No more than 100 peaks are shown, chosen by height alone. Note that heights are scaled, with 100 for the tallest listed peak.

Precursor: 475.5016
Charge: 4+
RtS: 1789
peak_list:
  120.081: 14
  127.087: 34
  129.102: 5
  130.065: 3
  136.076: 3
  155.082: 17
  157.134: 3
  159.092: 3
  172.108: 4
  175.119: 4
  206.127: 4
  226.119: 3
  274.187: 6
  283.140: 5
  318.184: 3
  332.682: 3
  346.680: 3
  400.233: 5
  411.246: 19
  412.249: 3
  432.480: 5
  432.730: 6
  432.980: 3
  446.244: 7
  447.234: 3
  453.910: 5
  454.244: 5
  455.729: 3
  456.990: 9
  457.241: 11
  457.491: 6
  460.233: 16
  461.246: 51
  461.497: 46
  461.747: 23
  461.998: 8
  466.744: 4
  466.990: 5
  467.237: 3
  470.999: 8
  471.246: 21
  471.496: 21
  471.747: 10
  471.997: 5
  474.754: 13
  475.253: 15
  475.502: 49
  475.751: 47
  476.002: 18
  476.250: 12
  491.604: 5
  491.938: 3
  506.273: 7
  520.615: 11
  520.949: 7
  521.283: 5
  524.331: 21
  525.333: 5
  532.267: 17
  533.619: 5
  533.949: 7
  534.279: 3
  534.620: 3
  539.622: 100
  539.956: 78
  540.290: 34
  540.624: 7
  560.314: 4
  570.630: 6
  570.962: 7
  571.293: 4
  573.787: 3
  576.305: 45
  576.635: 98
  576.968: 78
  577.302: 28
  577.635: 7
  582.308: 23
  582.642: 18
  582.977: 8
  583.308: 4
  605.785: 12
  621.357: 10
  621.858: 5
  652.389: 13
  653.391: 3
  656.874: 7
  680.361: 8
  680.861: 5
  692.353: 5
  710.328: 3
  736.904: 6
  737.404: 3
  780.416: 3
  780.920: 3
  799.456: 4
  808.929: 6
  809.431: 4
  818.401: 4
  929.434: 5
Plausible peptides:
* GPQGSITRDSTFQLHVR | 99%
Mods: none; Chemical formula: C81H131N27O26; Observed mass: 1897.977 Da; Order not shown by the fragments: T7-T11
Labelled peaks: y14 3+ = 539.622 | y14 3+ iso1 = 539.956 | y16 4+ = 461.246 | parent 4+ = 475.502 | parent 4+ iso1 = 475.751 | y16 4+ iso1 = 461.497 | y14 3+ iso2 = 540.290 | a2 = 127.087 | y15 3+ = 582.308 | y16 4+ iso2 = 461.747 | parent-NH3 4+ iso1 = 471.496 | y4 = 524.331 | parent-NH3 4+ = 471.246 | y3 = 411.246 | y15 3+ iso1 = 582.642 | parent 4+ iso2 = 476.002 | b2 = 155.082 | imm. F = 120.081 | y5 = 652.389 | parent 4+ iso3 = 476.250 | y13 3+ = 520.615 | parent-NH3 4+ iso2 = 471.747 | y11 2+ = 680.361 | y16 4+ iso3 = 461.998 | parent-H2O 4+ = 470.999 | y15 3+ iso2 = 582.977 | y14 3+ iso3 = 540.624 | y13 3+ iso1 = 520.949 | y14 2+ = 808.929 | y2 = 274.187 | y12 2+ = 736.904 | b3 = 283.140 | y4 iso1 = 525.333 | y12 3+ = 491.604 | y11 3+ = 453.910 | y11 2+ iso1 = 680.861 | y11 3+ iso1 = 454.244 | parent-NH3 4+ iso3 = 471.997 | y13 3+ iso2 = 521.283 | y6 2+ = 400.233 | y3 2+ = 206.127 | y1 = 175.119 | y14 2+ iso1 = 809.431 | y6 = 799.456 | y15 3+ iso3 = 583.308 | y12 2+ iso1 = 737.404 | y12 3+ iso1 = 491.938 | y3 iso1 = 412.249 | internal PQ = 226.119 | y5-NH3 2+ = 318.184 | y13 2+ = 780.416 | y5 iso1 = 653.391 | y13 2+ iso1 = 780.920

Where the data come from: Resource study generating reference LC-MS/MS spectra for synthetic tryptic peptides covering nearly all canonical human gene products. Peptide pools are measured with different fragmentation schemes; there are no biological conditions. Conditions of this sample: run type: standard. Fragmentation technique: HCD. Origin: chemical peptide synthesis.